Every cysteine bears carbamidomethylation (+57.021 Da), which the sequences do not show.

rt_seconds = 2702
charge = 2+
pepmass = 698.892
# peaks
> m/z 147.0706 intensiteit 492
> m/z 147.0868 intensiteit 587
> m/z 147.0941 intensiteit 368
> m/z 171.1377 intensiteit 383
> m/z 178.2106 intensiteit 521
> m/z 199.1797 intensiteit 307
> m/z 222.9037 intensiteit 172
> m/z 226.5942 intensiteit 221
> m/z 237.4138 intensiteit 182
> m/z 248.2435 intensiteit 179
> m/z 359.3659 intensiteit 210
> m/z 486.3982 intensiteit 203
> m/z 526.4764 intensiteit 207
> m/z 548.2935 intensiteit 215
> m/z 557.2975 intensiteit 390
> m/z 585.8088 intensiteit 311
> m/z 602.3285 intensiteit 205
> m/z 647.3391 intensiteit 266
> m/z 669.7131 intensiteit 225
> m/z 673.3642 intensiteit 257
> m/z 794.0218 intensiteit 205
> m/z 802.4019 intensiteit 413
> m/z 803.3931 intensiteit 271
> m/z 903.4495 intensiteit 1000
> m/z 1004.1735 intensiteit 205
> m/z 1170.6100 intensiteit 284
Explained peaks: y(5) at 602.33, y(6) +A at 673.36, y(7) +E at 802.40, y(8) +T at 903.45, y(10)²⁺ +PL at 557.30, y(11) +G at 1170.61, y(11)²⁺ at 585.81, y(10)-H2O²⁺ at 548.29, a(2) at 199.18
Interpretation: LLGPLTEADIAQR, confident
Modified residues: none
Molecular formula: C61H105N17O20
Backbone bonds with an ion: 6 of 12
Source protein: Lhr helicase/ probable uracil glycosylase (lhr, A0QT91)
Location: 926-938

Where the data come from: Sample from Mycolicibacterium smegmatis. Experimental condition: material: cells; genotype: ApeB-FLAG; treatment: anhydrotetracycline induction; dose: 10 ng/mL anhydrotetracycline; time: exponential phase (6 h); medium: Middlebrook 7H9 with 0.2% glycerol and 0.05% Tween 80; extract: anti-FLAG immunoprecipitation eluate. The protease used was trypsin. The instrument in this experiment was Orbitrap Fusion Lumos; ions were fragmented by HCD.